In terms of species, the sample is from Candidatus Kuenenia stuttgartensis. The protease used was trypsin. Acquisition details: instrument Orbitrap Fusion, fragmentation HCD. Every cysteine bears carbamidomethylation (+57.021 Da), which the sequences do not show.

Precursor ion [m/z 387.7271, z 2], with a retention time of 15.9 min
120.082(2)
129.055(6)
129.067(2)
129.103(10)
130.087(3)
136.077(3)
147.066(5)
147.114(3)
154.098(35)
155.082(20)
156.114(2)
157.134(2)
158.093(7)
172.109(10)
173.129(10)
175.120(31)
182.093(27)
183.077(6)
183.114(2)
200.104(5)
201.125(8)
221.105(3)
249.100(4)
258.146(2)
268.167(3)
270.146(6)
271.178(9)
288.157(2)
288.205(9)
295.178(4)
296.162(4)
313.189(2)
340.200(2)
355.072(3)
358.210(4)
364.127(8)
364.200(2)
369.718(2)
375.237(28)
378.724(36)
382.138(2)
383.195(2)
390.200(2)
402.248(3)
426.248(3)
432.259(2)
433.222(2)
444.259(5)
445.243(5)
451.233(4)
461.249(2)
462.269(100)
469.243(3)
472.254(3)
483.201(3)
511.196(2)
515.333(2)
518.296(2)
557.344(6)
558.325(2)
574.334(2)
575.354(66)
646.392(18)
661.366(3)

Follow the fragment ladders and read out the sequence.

With a charge of 2+, the precursor at m/z 387.7271 amounts to 773.440 Da as a neutral molecule.

y ions read from the C-terminal end; the starting point is water plus a proton (19.018):
y1 175.120: +156.102 = R
y2 288.205: +113.085 = L/I
y3 375.237: +87.032 = S
y4 462.269: +87.032 = S
y5 575.354: +113.085 = L/I
y6 646.392: +71.038 = A
Last y ion to whole peptide (MH+): 128.05 = Q

Reading the b ions from the N-terminus, with a proton (1.007) as the start:
b2 200.104: +199.097 = a gap that could be A + Q
b3 313.189: +113.085 = L/I

The peptide in the match is QALSSLR, at 773.440 Da by calculation. Caveat: nothing in these steps tells L from I.

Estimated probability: 99%
Annotated peaks:
- y4, 462.269
- y5, 575.354
- p-H2O²⁺, 378.724
- y1, 175.120
- y3, 375.237
- b2-H2O, 182.093
- y6, 646.392
- internal LS-CO, 173.129
- a2, 172.109
- y2-NH3, 271.178
- y2, 288.205
- internal LS, 201.125
- y1-NH3, 158.093
- b2-NH3, 183.077
- internal LSS-H2O, 270.146
- y5-H2O, 557.344
- y4-H2O, 444.259
- b2, 200.104
- y4-NH3, 445.243
- b3-H2O, 295.178
- y3-NH3, 358.210
- b3-NH3, 296.162
- b5-H2O, 469.243
- y5-NH3, 558.325
- internal LS-H2O, 183.114
- b3, 313.189
- b4-NH3, 383.195
- internal LSS, 288.157